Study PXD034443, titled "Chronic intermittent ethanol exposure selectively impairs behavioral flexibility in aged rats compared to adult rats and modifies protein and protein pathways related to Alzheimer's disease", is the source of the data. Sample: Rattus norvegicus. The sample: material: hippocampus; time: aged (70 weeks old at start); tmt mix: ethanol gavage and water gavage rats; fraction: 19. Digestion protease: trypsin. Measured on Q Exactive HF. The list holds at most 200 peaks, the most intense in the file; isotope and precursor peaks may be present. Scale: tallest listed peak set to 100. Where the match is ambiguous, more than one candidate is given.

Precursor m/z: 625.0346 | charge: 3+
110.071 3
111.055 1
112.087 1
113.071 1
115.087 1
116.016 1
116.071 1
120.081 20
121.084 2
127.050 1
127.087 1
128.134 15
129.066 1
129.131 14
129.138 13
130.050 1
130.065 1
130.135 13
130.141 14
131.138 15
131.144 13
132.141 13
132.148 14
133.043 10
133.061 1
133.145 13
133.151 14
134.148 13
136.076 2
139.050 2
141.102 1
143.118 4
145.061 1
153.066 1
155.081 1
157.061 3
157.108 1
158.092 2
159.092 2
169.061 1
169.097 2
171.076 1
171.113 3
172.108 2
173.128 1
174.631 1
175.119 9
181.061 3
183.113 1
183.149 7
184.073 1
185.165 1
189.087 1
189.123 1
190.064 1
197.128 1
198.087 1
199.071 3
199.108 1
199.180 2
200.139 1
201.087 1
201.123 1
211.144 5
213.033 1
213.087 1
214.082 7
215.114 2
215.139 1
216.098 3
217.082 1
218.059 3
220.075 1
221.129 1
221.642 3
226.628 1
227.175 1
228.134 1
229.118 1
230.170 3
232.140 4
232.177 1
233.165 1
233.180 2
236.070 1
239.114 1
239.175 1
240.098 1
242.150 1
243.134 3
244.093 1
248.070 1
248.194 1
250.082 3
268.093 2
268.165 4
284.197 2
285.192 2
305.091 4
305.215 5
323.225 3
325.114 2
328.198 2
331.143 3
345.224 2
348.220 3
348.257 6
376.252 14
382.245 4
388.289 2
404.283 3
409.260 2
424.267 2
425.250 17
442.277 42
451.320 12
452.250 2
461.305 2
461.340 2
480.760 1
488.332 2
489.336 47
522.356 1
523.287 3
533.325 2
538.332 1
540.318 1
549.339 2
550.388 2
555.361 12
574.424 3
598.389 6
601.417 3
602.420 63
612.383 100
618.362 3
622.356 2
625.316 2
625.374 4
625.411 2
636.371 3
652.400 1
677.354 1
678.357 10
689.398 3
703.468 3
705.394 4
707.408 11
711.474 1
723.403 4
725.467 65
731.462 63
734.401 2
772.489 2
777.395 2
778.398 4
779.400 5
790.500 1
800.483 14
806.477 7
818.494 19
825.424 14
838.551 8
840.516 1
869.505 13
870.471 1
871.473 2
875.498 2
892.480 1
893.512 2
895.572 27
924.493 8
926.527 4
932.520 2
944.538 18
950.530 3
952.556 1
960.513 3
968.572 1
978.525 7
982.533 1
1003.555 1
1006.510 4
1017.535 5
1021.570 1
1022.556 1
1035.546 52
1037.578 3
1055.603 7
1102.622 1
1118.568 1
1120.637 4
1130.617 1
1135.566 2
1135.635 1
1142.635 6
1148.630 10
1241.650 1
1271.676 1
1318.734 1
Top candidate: (+304.21)-ALLESC(+57.02)GLLGLPLGR
Probability: 0.99
Elemental formula: C77[13C]7H146N20[15N]2O23S | Precursor error: -0.4 ppm | Share of listed intensity explained: 73% | Bonds covered: 14 of 14 | Protein match: IQ motif and SEC7 domain-containing protein 3 (Iqsec3, Q76M68) | Position in protein: 365-379 | Residues the ladder does not order: none
Annotation: 112.09 immonium R-NH3, 128.13 reporter ion, 129.13 reporter ion, 129.14 reporter ion, 130.14 reporter ion, 130.14 reporter ion, 131.14 reporter ion, 131.14 reporter ion, 132.14 reporter ion, 132.15 reporter ion, 133.04 immonium C(cam), 133.15 reporter ion, 133.15 reporter ion, 134.15 reporter ion, 143.12 internal GL-CO, 157.11 y1-H2O, 158.09 y1-NH3, 171.11 internal GL, 175.12 y1, 183.15 internal LP-CO, 189.09 internal ES-CO, 190.06 internal C(+57.02)G-CO, 199.07 internal ES-H2O, 199.18 internal LL-CO, 211.14 internal LP, 215.11 y2-NH3, 215.14 internal LE-CO, 217.08 internal ES, 218.06 internal C(+57.02)G, 220.08 internal SC(+57.02)-CO, 221.64 y4++, 227.18 internal LL, 232.14 y2, 243.13 internal LE, 248.07 internal SC(+57.02), 268.17 internal GLP, 284.20 internal GLL, 305.09 internal SC(+57.02)G, 305.22 whole tag, 328.20 y3-NH3, 331.14 internal C(+57.02)GL, 345.22 y3, 348.26 a1, 376.25 b1, 424.27 y4-H2O, 425.25 y4-NH3, 442.28 y4, 461.34 a2, 489.34 b2, 538.33 y5-NH3, 555.36 y5, 574.42 a3, 602.42 b3, 612.38 y6, 703.47 a4, 725.47 y7, 731.46 b4, 790.50 a5, 800.48 b5-H2O, 818.49 b5, 838.55 y8, 895.57 y9, 950.53 a6, 960.51 b6-H2O, 978.53 b6, 1017.54 b7-H2O, 1035.55 b7, 1055.60 y10, 1120.64 a8, 1130.62 b8-H2O, 1142.64 y11, 1148.63 b8, 1271.68 y12, 1318.73 b10